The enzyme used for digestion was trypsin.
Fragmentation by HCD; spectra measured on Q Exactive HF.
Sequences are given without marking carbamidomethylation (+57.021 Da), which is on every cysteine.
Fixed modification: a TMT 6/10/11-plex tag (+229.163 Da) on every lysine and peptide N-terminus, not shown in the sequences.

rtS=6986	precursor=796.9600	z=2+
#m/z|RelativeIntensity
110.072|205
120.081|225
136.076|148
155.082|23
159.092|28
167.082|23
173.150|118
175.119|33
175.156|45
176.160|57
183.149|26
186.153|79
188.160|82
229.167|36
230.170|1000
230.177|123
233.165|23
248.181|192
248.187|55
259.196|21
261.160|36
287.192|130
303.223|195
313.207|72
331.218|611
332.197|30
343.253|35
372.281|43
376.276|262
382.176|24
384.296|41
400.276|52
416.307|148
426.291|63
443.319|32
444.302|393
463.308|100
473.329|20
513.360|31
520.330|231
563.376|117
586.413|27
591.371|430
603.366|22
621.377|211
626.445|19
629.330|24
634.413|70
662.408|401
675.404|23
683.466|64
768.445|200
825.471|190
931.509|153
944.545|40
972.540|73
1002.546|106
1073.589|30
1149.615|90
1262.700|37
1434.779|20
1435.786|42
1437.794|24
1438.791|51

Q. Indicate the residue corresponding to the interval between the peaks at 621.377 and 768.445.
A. Taking the difference yields 147.068, in agreement with phenylalanine (F), residue mass 147.068.

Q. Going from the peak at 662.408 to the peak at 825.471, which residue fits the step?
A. The step is 163.063; tyrosine (Y) has residue mass 163.063 and matches it.

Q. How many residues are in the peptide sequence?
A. It has 10 residues.

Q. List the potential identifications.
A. {"TIFAYFTGSK": 0.99}

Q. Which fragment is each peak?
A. imm F 120.081, imm Y 136.076, intact tag 230.170, int(IF-CO) 233.165, int(IF) 261.160, a1 303.223, b1 331.218, int(IFA) 332.197, y1 376.276, int(FAY) 382.176, a2 416.307, b2-H2O 426.291, b2 444.302, y2 463.308, y3 520.330, a3 563.376, b3 591.371, y4-H2O 603.366, y4 621.377, a4 634.413, b4 662.408, y5 768.445, b5 825.471, y6 931.509, a6 944.545, b6 972.540, y7 1002.546, b7 1073.589, y8 1149.615, y9 1262.700